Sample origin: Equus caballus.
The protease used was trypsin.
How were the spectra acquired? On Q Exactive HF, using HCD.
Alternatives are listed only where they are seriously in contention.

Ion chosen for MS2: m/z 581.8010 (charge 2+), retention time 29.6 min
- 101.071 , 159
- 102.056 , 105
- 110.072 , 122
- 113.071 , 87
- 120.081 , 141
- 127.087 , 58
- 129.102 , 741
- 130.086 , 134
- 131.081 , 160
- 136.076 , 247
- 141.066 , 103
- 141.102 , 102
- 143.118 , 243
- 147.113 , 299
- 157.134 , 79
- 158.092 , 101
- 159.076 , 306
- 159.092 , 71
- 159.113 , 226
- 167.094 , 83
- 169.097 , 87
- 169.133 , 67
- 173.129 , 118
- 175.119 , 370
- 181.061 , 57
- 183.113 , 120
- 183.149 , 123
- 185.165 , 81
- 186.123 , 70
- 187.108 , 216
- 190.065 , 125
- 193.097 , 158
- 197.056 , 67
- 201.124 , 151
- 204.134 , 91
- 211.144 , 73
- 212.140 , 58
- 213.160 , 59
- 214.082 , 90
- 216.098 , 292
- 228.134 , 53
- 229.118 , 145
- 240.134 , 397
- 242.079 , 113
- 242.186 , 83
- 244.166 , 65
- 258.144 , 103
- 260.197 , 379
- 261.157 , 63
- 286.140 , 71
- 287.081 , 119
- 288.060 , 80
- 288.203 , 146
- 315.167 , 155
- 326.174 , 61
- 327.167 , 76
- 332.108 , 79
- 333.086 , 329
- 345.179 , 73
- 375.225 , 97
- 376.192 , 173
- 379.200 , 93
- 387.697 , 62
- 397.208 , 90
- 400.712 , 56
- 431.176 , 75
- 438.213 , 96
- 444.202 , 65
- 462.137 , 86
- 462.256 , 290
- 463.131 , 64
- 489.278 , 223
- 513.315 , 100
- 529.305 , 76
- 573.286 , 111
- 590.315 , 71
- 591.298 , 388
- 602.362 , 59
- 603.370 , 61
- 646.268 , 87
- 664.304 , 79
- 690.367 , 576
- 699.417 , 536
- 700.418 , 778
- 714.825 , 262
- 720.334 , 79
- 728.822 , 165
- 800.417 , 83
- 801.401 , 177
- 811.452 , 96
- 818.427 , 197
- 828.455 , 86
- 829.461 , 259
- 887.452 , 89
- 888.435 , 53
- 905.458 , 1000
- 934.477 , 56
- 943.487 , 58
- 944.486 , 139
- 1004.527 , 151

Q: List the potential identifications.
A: ASVSQVESDLK - 0.99

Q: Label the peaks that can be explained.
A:
- imm Q, 101.071
- imm E, 102.056
- y1-H2O, 129.102
- y1-NH3, 130.086
- a2, 131.081
- b2-H2O, 141.066
- y1, 147.113
- b2, 159.076
- b3-H2O, 240.134
- y2-H2O, 242.186
- b3, 258.144
- y2, 260.197
- int. VSQ, 315.167
- b4-H2O, 327.167
- int. ESD, 332.108
- b4, 345.179
- y3, 375.225
- y7-H2O²⁺, 400.712
- int. VESD, 431.176
- y4, 462.256
- parent-NH3²⁺, 573.286
- y5, 591.298
- y6, 690.367
- y7-H2O, 800.417
- y7-NH3, 801.401
- y7, 818.427
- y8-H2O, 887.452
- y8-NH3, 888.435
- y8, 905.458
- y9, 1004.527

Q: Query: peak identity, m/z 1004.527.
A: m/z 1004.527: y9, the last 9 residues (VSQVESDLK), charge 1+.

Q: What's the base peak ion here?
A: Ion: y8. m/z: 905.458. Corresponds to the last 8 residues (SQVESDLK), charge 1+.

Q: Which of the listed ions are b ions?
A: b2, b3 and b4.

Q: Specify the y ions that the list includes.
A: y1, y2, y3, y4, y5, y6, y7, y8 and y9.